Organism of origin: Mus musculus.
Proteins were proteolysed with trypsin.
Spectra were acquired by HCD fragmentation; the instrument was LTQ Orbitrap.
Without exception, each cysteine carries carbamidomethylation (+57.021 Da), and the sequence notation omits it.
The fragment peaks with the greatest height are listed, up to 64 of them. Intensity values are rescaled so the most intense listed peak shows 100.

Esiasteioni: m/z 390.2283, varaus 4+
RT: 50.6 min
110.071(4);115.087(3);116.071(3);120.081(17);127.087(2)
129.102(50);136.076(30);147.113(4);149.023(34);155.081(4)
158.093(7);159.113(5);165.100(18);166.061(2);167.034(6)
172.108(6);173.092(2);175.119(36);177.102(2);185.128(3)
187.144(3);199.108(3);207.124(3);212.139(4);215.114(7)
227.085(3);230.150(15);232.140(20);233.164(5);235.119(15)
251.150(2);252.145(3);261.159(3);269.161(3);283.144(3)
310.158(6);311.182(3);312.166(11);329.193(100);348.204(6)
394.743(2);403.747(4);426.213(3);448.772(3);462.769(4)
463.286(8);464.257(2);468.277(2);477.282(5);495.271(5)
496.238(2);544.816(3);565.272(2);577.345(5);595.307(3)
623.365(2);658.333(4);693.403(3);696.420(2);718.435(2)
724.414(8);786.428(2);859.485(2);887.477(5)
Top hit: TKTKPHLFYIPGR, probability 0.98
Modified residues: none; Elemental formula: C74H116N20O17; Precursor error: +0.9 ppm; Backbone bonds with an ion: 7 of 12; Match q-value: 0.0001; From protein: Pinin (Pnn, O35691); Precursor neutral mass: 1556.884 Da
Matched peaks: 175.119: y1; 232.140: y2; 329.193: y3; 165.100: y3++; 230.150: b2; 693.403: b6; 403.747: b7++; 477.282: b8++; 158.093: y1-NH3; 215.114: y2-NH3; 311.182: y3-H2O; 312.166: y3-NH3; 212.139: b2-H2O; 394.743: b7-H2O++; 468.277: b8-H2O++; 127.087: int(PG-CO); 155.081: int(PG); 207.124: int(PH-CO); 233.164: int(LF-CO); 235.119: int(PH); 251.150: int(HL); 261.159: int(LF); 348.204: int(PHL); 495.271: int(PHLF); 658.333: int(PHLFY); 110.071: immonium H; 120.081: immonium F; 136.076: immonium Y